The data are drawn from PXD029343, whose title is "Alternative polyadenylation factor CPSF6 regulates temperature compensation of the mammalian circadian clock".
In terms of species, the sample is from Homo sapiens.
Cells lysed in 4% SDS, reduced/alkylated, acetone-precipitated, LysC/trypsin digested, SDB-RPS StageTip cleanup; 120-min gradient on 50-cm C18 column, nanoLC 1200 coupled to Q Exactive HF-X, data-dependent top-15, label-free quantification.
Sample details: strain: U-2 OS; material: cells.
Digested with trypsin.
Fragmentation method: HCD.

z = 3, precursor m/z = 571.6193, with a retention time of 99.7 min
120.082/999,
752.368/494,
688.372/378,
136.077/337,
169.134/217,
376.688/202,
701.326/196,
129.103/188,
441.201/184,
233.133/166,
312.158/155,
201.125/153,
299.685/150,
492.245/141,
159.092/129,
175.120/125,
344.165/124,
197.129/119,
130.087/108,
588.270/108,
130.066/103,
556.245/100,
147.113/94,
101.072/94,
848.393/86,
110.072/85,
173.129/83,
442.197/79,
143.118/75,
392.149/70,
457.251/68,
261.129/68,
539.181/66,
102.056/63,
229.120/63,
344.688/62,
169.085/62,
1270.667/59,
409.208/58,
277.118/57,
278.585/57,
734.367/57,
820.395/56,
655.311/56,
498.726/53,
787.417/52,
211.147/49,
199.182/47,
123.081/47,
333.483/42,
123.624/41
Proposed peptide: M[Oxidation]LPVDEFLPVM[Oxidation]FDK
Match confidence: 99%
Modified residues: oxidation on M1 and oxidation on M11 | Precursor mass error: +9.3 ppm | Cleavages seen: 9 of 13 | Protein match: Procollagen galactosyltransferase 1 (COLGALT1, Q8NBJ5) | Residues the ladder does not order: M1-L2, P3-V4, D5-E6, F12-D13
Annotated peaks:
immonium E 102.06
immonium F 120.08
y1-H2O 129.10
y1-NH3 130.09
y1 147.11
b2-CH4SO 197.13
internal-LP 211.15
a2 233.13
b2 261.13
internal-EF 277.12
internal-PVD 312.16
internal-PVM[Oxidation] 344.17
y6-CH4SO(2+) 344.69
y6(2+) 376.69
internal-DEF 392.15
y3 409.21
internal-PVDE 441.20
b4 457.25
y4-CH4SO 492.25
y4 556.25
internal-PVDEF 588.27
y5 655.31
y6-CH4SO 688.37
b6 701.33
y6-H2O 734.37
y6 752.37
a7 820.40
b7 848.39